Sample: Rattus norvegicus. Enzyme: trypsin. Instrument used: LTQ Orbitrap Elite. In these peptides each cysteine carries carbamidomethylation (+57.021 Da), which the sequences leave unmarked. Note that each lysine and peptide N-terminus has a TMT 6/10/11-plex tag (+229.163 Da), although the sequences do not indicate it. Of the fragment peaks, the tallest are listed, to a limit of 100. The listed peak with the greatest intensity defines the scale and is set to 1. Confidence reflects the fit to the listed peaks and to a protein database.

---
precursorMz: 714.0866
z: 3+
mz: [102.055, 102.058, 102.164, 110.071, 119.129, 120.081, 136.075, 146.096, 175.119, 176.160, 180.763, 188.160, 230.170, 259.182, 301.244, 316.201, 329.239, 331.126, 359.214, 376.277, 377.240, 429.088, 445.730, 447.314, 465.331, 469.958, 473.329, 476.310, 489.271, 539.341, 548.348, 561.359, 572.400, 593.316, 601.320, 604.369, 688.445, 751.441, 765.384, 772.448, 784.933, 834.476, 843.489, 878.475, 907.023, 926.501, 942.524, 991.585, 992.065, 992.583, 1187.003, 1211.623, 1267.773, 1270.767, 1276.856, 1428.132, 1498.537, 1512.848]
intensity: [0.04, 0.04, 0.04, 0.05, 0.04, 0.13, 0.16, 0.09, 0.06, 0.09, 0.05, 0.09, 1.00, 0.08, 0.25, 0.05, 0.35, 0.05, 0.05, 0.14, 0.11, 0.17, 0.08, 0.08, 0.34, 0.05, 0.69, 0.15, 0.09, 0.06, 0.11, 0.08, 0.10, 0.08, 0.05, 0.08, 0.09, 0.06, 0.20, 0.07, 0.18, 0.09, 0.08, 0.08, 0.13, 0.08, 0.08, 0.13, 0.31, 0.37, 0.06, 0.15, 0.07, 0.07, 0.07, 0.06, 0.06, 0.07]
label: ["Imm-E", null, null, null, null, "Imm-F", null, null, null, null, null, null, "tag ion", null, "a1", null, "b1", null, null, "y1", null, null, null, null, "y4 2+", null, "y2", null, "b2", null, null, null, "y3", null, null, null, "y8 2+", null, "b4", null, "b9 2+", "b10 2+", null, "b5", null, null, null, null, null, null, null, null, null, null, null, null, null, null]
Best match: VCFELFADKVPK [secure]
PTMs: only the fixed ones; Calculated mass: 2139.2371 Da; Share of listed intensity explained: 49%; Bond coverage: 8 of 11; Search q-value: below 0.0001; Neutral mass: 2139.238 Da; Residues the ladder does not order: F3-E4, F6-D8